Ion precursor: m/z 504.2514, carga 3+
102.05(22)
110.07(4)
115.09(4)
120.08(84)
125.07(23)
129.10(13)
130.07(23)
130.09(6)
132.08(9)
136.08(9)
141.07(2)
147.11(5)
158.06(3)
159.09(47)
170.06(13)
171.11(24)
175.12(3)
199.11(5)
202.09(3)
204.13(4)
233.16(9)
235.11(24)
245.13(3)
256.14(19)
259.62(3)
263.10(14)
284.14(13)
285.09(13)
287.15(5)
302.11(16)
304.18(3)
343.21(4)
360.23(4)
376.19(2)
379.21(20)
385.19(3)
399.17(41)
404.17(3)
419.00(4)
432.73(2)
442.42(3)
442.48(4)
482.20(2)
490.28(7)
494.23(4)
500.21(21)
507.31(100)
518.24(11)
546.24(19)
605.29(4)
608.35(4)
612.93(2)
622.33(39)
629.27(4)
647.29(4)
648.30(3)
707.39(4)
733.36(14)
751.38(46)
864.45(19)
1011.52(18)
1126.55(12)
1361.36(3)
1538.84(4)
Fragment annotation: {"147.11": "y1", "204.13": "y2", "360.23": "y3", "507.31": "y4", "622.33": "y5", "751.38": "y6", "376.19": "y6(2+)", "864.45": "y7", "432.73": "y7(2+)", "1011.52": "y8", "1126.55": "y9", "199.11": "b2", "385.19": "b3", "500.21": "b4", "647.29": "b5", "129.10": "y1-H2O", "130.09": "y1-NH3", "343.21": "y3-NH3", "490.28": "y4-NH3", "733.36": "y6-H2O", "648.30": "y10-NH3(2+)", "482.20": "b4-H2O", "629.27": "b5-H2O", "171.11": "a2", "235.11": "internal DF-CO", "256.14": "internal PW-CO", "263.10": "internal DF", "284.14": "internal PW", "302.11": "internal WD", "304.18": "internal FR", "399.17": "internal PWD", "546.24": "internal PWDF", "102.05": "imm E", "120.08": "imm F", "159.09": "imm W"}
Best hit: TPWDFLEDFRGK 99%
Theoretical neutral mass: 1509.7252 Da; Precursor mass error: +4.7 ppm; Backbone bonds with an ion: 10 of 11; Measured neutral mass: 1509.732 Da

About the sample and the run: Experimental condition: material: cell pellet. Proteins were subjected to digestion with trypsin. Instrument of acquisition: Q Exactive.